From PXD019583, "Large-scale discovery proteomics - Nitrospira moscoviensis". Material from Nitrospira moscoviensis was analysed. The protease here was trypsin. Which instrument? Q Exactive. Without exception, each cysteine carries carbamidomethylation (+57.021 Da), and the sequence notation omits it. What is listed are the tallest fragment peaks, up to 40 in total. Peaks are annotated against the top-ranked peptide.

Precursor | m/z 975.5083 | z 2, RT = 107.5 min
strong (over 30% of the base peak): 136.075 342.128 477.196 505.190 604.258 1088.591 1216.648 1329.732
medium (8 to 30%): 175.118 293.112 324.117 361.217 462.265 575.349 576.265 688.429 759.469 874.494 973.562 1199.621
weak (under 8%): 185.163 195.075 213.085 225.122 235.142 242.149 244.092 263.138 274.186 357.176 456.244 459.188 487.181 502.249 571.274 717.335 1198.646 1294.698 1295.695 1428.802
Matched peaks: 175.118 y1 | 274.186 y2 | 361.217 y3 | 462.265 y4 | 575.349 y5 | 688.429 y6 | 759.469 y7 | 874.494 y8 | 973.562 y9 | 1088.591 y10 | 1216.648 y11 | 1329.732 y12 | 1428.802 y13 | 1198.646 y11-H2O | 1199.621 y11-NH3 | 213.085 b2-NH3 | 342.128 b3-NH3 | 505.190 b4-NH3 | 604.258 b5-NH3 | 717.335 b6-NH3 | 235.142 YV-CO internal | 242.149 LQ internal | 244.092 QD internal | 263.138 YV internal | 293.112 EY internal | 357.176 LQD internal | 456.244 VLQD internal | 136.075 imm Y
What it could be:
#1 QTEYVLQDVDALLTSVR [0.99]
Precursor mass error: -4.4 ppm; Explained intensity: 87%; Cleavages seen: 13 of 16; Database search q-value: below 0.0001; From protein: AsmA domain-containing protein (NITMOv2_0201, A0A0K2G6P0); Stretches of unproven order: Q1-Y4